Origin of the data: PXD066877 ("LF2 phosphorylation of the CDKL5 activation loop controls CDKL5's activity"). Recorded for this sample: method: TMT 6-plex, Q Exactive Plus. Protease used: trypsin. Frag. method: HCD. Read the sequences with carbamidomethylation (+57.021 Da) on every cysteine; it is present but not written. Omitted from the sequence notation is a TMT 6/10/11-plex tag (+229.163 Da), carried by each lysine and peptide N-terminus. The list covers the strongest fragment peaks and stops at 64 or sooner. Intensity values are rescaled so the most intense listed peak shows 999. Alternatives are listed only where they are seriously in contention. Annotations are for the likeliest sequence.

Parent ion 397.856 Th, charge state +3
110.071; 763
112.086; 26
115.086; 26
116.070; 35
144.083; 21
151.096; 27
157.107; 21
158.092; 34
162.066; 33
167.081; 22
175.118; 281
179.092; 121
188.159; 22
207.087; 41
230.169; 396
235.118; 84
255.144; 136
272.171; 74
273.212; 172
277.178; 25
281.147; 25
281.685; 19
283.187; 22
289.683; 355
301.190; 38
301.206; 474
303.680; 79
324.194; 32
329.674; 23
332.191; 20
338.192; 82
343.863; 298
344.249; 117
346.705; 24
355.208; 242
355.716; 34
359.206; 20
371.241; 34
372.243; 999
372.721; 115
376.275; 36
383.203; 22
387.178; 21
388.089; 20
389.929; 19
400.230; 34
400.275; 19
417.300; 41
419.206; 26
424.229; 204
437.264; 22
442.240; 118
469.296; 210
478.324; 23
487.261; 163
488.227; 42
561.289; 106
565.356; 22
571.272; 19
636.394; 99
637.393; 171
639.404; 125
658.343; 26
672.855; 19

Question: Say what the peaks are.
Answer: 175.118 y1, 419.206 y3, 301.206 b1, 372.243 b2, 469.296 b3, 303.680 b4 2+, 387.178 b5 2+, 157.107 y1-H2O, 158.092 y1-NH3, 355.208 y3-CH4SO, 488.227 y4-H3PO4, 338.192 b5-H3PO4 2+, 273.212 a1, 344.249 a2, 235.118 int(PH), 110.071 immonium H, 112.086 immonium R-NH3, 230.169 tag ion

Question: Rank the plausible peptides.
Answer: AAPHS[Phospho]PM[Oxidation]R
P(correct): 85%
Alternative assignments: AAPHS[Phospho]M[Oxidation]PR, probability 10%
The order of two neighbouring residues is in doubt.